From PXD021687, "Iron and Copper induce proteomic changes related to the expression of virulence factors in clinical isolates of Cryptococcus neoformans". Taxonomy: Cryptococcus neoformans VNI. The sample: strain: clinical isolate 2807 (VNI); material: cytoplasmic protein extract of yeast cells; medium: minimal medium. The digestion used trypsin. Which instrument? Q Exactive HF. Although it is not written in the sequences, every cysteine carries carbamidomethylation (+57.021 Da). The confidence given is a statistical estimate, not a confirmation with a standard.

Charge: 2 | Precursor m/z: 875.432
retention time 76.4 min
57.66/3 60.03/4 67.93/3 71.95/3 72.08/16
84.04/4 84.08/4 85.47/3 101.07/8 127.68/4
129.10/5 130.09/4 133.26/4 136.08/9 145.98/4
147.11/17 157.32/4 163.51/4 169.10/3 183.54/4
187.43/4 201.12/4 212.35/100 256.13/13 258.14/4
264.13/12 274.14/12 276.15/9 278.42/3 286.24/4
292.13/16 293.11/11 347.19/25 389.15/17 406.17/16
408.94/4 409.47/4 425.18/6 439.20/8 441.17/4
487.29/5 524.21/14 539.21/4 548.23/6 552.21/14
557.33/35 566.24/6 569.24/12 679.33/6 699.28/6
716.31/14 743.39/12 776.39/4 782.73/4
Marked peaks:
147.11,y(1) +K
276.15,y(2) +E
347.19,y(3) +A
557.33,y(5) +PI
743.39,y(7) +GE
274.14,b(3) +SSV
566.24,b(5) +YE
679.33,b(6) +L
129.10,y(1)-H2O
130.09,y(1)-NH3
258.14,y(2)-H2O
256.13,b(3)-H2O
548.23,b(5)-H2O
72.08,immonium V
84.04,immonium E-H2O
84.08,immonium K-NH3
101.07,immonium Q
136.08,immonium Y
Peptide: SSVYELAEQGEPIAEK 99%
Modified residues: none
Molecular formula: C76H120N18O29
Calculated mass: 1748.8469 Da
Bond coverage: 8 of 15
Apparently also in the isolation window: QYNYFPAPAPNPSGVK (2+), giving b(2) 292.13, b(3) 406.17, y(5) 487.29, b(4) 569.24, b(5) 716.31